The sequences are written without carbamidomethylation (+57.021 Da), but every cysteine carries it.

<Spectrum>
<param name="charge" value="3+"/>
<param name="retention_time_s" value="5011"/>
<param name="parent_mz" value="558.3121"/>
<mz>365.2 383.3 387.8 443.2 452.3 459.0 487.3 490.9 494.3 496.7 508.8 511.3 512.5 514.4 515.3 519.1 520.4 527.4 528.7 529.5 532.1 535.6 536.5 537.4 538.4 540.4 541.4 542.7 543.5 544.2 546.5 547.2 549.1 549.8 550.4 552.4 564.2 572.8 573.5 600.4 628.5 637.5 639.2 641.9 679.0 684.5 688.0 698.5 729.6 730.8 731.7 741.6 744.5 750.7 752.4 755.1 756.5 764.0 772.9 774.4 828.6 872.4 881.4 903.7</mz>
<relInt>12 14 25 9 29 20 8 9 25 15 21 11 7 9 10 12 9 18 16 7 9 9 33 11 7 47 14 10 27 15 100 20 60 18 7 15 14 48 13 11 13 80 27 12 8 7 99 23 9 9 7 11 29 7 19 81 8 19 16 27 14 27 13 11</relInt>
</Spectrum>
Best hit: QGLTEQLESSARILK - 99%
Cleavages seen: 8 of 14
Taxon: Bacillus subtilis
Neutral mass: 1671.914 Da
Order not fixed by the main ion series: E5-Q6, A11-K15
Assignments: y7++ (387.8); y8++ (452.3); y9++ (508.8); b5-H2O or y4-H2O (511.3); y10++ or b11++ (572.8); y5 (600.4); y11++ (637.5); y12-H2O++ (679.0); y12++ (688.0); y13++ (744.5); b14-H2O++ (755.1); b14++ or y14-H2O++ (764.0); y14++ (772.9); y7 (774.4)

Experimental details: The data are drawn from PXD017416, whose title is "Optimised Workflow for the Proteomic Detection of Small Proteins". Biological source: Bacillus subtilis subsp. subtilis str. 168. Digestion of the proteins employed trypsin. Peptides were fragmented with CID. The fragment scans are low resolution (about ±0.5 m/z).